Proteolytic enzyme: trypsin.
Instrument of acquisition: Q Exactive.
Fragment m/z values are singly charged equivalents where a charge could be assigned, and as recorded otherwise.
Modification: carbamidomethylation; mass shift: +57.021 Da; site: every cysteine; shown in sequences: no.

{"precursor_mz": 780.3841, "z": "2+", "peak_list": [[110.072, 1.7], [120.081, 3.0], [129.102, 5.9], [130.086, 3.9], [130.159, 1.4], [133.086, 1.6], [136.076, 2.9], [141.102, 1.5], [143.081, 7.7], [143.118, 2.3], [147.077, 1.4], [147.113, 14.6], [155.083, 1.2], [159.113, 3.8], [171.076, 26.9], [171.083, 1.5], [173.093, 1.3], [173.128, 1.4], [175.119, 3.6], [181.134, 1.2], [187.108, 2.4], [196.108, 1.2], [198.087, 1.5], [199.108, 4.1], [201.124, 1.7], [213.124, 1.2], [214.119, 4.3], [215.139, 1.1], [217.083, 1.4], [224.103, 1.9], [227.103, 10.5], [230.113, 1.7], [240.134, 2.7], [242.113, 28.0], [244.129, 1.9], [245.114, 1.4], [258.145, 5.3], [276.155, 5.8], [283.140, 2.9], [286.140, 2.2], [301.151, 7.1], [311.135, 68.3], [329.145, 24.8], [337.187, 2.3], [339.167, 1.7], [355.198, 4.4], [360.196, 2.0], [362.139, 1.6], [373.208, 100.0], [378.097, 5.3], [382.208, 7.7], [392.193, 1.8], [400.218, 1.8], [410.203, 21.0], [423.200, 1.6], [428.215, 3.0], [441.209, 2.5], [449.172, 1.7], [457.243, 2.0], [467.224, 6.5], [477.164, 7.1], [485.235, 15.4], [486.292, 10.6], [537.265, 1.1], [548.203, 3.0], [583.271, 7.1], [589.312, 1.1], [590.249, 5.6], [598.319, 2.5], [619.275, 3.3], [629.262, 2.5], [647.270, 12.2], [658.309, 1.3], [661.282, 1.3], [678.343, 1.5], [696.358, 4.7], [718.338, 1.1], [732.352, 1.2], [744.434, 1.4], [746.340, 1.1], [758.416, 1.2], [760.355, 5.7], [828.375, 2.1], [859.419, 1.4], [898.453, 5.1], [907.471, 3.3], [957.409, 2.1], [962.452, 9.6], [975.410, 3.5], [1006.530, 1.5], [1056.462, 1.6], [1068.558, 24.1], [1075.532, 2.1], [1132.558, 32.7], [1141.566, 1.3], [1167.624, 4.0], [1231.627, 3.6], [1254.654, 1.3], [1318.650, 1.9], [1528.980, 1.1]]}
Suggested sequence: (+26)-SGASVGIDDM(ox)VIPEK - 85%; else something unlisted - 15%
Modified residues: an acetaldehyde adduct on the N-terminus and oxidation on M10
Share of listed intensity explained: 80%
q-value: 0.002
Fragment assignments: y1 (147.113); y2 (276.155); y3 (373.208); y4 (486.292); y8 (962.452); y9 (1075.532); y10 (1132.558); y11 (1231.627); y12 (1318.650); b2 (171.076); b3 (242.113); b4 (329.145); b5 (428.215); b6 (485.235); b7 (598.319); b9 (828.375); b10 (975.410); y1-H2O (129.102); y1-NH3 (130.086); y2-H2O (258.145); y3-H2O (355.198); y8-CH4SO (898.453); y10-CH4SO (1068.558); y11-CH4SO (1167.624); y12-CH4SO (1254.654); b3-H2O (224.103); b4-H2O (311.135); b5-H2O (410.203); b6-H2O (467.224); b11-H2O (1056.462); a2 (143.081); a3 (214.119); a4 (301.151); a5 (400.218); a6 (457.243); int(SV-CO) (159.113); int(SV) (187.108); int(PE-CO) (199.108); int(PE) (227.103); int(SVG) (244.129); int(GID) (286.140); int(M(ox)VI) (360.196); int(DM(ox)V) (362.139); int(DDM(ox)) (378.097); int(DDM(ox)V) (477.164)